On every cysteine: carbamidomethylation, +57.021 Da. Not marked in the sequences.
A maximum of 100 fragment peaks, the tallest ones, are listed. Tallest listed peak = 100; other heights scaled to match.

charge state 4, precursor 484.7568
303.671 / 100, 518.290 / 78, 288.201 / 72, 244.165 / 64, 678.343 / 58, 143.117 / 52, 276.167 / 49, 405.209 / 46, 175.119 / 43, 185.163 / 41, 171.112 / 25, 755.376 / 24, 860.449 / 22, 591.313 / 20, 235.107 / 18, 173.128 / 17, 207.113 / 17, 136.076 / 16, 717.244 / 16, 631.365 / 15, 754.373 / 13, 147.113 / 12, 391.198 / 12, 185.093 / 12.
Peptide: VADEKFVAVDALSFEAPK [90%]
Formula: C89H138N20O28 | Error: -0.4 ppm | Source protein: Large ribosomal subunit protein uL4 (rplD, A0AAX1K1J5) | Protein's organism: Streptococcus mutans | Observed mass: 1934.998 Da | Order taken from the database: V1-A2, D3-A8, V9-L12, F14-A16
Matched peaks: 143.117 -> a2, 147.113 -> y1, 171.112 -> b2, 244.165 -> y2, 405.209 -> EKF internal, 591.313 -> y5, 678.343 -> y6, 860.449 -> b8

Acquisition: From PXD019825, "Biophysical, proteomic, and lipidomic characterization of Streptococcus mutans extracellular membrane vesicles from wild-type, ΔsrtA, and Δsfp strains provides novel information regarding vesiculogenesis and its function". Taxonomy: Streptococcus mutans serotype C. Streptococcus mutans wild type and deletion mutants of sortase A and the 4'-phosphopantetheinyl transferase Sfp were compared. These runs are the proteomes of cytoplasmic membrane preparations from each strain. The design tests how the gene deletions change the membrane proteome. Experimental condition: material: cytoplasmic membrane; medium: Terleckyj defined medium; genotype: wild type. Protease for the digest: trypsin. MS instrument: Q Exactive HF.